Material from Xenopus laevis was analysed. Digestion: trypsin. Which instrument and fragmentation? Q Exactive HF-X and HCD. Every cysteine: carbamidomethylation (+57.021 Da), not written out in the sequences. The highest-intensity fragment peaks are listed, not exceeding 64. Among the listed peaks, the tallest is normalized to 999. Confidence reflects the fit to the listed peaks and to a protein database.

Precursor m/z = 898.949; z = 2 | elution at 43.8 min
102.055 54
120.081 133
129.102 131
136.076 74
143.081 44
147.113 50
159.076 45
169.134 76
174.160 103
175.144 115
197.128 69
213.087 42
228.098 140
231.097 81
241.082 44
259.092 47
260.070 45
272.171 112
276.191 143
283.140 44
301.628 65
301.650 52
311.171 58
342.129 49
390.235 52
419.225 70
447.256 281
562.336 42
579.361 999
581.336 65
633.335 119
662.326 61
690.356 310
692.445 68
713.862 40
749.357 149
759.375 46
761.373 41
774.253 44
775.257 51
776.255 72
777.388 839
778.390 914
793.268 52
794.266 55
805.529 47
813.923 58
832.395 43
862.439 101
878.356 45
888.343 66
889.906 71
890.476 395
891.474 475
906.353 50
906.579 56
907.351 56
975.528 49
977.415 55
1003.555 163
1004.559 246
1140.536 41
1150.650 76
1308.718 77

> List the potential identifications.
- EETEGTDETLIPPIPR | 99%

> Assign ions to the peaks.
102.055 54 a1
120.081 133 n/a
129.102 131 n/a
136.076 74 n/a
143.081 44 n/a
147.113 50 n/a
159.076 45 n/a
169.134 76 n/a
174.160 103 n/a
175.144 115 n/a
197.128 69 n/a
213.087 42 n/a
228.098 140 n/a
231.097 81 a2
241.082 44 b2-H2O
259.092 47 b2
260.070 45 n/a
272.171 112 y2
276.191 143 n/a
283.140 44 n/a
301.628 65 n/a
301.650 52 n/a
311.171 58 n/a
342.129 49 b3-H2O
390.235 52 n/a
419.225 70 n/a
447.256 281 n/a
562.336 42 y5-NH3
579.361 999 y5
581.336 65 n/a
633.335 119 n/a
662.326 61 n/a
690.356 310 n/a
692.445 68 y6
713.862 40 n/a
749.357 149 n/a
759.375 46 n/a
761.373 41 n/a
774.253 44 n/a
775.257 51 n/a
776.255 72 n/a
777.388 839 n/a
778.390 914 n/a
793.268 52 n/a
794.266 55 n/a
805.529 47 y7
813.923 58 n/a
832.395 43 n/a
862.439 101 n/a
878.356 45 n/a
888.343 66 n/a
889.906 71 n/a
890.476 395 n/a
891.474 475 n/a
906.353 50 n/a
906.579 56 y8
907.351 56 n/a
975.528 49 n/a
977.415 55 n/a
1003.555 163 n/a
1004.559 246 n/a
1140.536 41 n/a
1150.650 76 y10
1308.718 77 y12

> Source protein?
Olfactomedin-like protein 3 isoform X1 (olfml3.S, A0A1L8H6G3), residues 140 to 155.